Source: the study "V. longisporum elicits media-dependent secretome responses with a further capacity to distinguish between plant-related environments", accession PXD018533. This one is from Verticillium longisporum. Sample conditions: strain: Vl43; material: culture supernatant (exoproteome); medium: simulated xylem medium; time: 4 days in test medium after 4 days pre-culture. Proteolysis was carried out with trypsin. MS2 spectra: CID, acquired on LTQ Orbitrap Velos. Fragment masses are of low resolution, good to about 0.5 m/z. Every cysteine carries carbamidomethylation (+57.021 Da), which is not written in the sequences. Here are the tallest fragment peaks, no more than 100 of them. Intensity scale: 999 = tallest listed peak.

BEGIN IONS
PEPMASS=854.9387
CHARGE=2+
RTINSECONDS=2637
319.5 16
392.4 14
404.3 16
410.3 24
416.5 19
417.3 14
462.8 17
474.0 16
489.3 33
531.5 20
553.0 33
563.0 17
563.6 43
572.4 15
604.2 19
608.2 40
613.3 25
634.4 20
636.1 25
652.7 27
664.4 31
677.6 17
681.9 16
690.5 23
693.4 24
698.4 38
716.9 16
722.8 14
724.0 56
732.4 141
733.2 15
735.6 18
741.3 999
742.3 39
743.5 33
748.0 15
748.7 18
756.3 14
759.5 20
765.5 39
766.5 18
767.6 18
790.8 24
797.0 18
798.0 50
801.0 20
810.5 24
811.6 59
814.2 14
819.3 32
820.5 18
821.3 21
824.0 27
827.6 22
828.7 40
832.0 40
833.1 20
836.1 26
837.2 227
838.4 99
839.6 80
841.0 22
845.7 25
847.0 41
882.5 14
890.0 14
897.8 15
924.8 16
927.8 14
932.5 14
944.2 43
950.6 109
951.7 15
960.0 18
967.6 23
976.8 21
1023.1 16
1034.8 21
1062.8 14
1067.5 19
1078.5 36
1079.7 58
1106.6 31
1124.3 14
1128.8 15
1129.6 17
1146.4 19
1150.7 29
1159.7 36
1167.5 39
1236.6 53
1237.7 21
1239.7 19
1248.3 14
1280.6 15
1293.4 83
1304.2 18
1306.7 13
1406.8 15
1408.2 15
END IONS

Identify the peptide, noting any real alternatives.
1. DIPFSAQGQTTFIQR, probability 99%

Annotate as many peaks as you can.
mz,ion
664.4,y5
765.5,y6
950.6,y8
1078.5,y9
1236.6,y11
944.2,b9
1293.4,b12
613.3,b6-H2O
732.4,y13-H2O++ or y13-NH3++
741.3,y13++ or b7-H2O
766.5,y6 M+1
951.7,y8 M+1
1237.7,y11 M+1